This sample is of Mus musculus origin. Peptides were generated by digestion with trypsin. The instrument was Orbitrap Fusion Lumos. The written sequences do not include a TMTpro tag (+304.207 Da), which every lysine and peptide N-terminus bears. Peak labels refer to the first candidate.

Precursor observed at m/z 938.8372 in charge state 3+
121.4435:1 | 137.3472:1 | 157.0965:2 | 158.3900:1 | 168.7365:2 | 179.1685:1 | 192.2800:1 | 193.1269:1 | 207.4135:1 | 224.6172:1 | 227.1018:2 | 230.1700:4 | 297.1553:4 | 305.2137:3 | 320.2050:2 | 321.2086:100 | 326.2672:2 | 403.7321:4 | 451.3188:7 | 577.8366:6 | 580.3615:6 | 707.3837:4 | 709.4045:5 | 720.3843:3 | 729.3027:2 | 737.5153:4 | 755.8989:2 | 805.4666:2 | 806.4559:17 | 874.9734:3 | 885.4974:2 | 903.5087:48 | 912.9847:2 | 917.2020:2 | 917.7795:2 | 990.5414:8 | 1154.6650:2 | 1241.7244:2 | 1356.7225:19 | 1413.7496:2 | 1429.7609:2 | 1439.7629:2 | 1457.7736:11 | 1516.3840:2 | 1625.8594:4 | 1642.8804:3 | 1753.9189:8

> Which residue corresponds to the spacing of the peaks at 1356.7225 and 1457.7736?
That is a gap of 101.0511, so it matches threonine (T) (residue mass 101.0477).

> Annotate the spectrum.
y1 +K 451.3188 | y2 +E 580.3615 | y3 +E 709.4045 | y4 +P 806.4559 | y4^2+ 403.7321 | y5 +P 903.5087 | y6 +S 990.5414 | b1 +K 737.5153 | b5 1154.6650 | b5^2+ 577.8366 | b7 +SD 1356.7225 | b8 +T 1457.7736 | b10 +PA 1625.8594 | b11 +Q 1753.9189 | b12^2+ +A 912.9847 | y5-H2O 885.4974 | b8-H2O 1439.7629 | b8-H2O^2+ 720.3843 | int(PE) 227.1018 | int(PAQ) 297.1553 | intact tag 305.2137

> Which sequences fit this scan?
KSSQDSDTPAQASPPEEK
Certainty: firm